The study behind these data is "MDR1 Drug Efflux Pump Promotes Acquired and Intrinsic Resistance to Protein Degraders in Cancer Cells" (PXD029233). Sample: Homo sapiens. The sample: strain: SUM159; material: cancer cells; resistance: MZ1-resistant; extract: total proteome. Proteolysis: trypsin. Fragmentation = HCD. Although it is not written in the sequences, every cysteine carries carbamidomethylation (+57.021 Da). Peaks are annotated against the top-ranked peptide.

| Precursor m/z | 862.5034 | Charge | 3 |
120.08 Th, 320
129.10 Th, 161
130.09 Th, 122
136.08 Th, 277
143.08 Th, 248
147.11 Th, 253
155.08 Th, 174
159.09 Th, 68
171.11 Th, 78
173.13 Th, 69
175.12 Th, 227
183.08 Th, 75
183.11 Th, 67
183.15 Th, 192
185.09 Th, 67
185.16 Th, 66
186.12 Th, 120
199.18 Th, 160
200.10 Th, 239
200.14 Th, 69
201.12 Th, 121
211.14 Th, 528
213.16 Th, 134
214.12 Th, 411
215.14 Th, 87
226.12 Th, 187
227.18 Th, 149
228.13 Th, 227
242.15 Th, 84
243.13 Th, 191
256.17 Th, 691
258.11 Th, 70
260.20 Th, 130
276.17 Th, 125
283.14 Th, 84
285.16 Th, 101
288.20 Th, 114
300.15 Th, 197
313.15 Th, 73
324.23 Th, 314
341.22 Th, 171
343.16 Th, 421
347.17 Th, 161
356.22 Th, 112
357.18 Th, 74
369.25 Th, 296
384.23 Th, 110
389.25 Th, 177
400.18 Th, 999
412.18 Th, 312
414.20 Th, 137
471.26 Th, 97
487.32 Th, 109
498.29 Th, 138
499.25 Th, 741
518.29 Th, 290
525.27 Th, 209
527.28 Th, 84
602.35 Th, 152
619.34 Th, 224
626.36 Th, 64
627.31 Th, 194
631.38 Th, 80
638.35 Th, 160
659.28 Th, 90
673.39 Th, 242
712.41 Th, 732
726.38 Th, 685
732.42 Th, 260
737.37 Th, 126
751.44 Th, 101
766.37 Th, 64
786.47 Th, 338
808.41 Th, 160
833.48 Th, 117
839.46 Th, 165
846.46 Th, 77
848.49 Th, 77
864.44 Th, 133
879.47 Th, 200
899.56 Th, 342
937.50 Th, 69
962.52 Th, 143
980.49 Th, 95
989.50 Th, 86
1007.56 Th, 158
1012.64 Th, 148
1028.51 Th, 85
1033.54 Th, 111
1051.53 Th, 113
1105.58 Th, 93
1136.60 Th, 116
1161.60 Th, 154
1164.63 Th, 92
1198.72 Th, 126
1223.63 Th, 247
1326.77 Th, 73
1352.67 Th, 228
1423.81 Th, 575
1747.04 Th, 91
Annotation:
m/z 129.10: y1-H2O
m/z 130.09: y1-NH3
m/z 147.11: y1
m/z 186.12: a2
m/z 214.12: b2
m/z 226.12: internal PGA
m/z 258.11: internal AGE
m/z 260.20: y2
m/z 283.14: internal PGAG
m/z 285.16: internal GVQ
m/z 300.15: internal IEG
m/z 324.23: internal IPL
m/z 341.22: internal QVI
m/z 343.16: b3
m/z 356.22: internal EII
m/z 400.18: b4
m/z 412.18: internal PGAGE
m/z 414.20: internal EGVQ
m/z 471.26: a5
m/z 487.32: y4
m/z 499.25: b5
m/z 525.27: internal PGAGEI
m/z 602.35: y5
m/z 627.31: b6
m/z 673.39: y6
m/z 712.41: y14++
m/z 726.38: b7
m/z 786.47: y7
m/z 839.46: b8
m/z 899.56: y8
m/z 1012.64: y9
m/z 1326.77: y13
m/z 1423.81: y14
m/z 1747.04: y17
Peptide matches:
1) (+43.01)-GIEGVQVIPLIPGAGEIIIADNIIK 90%
Cleavages seen: 17 of 24
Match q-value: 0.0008
Organism: Homo sapiens
Neutral mass: 2584.488 Da
Stretches of unproven order: G1-I2, P9-I11, G13-E16, N22-I23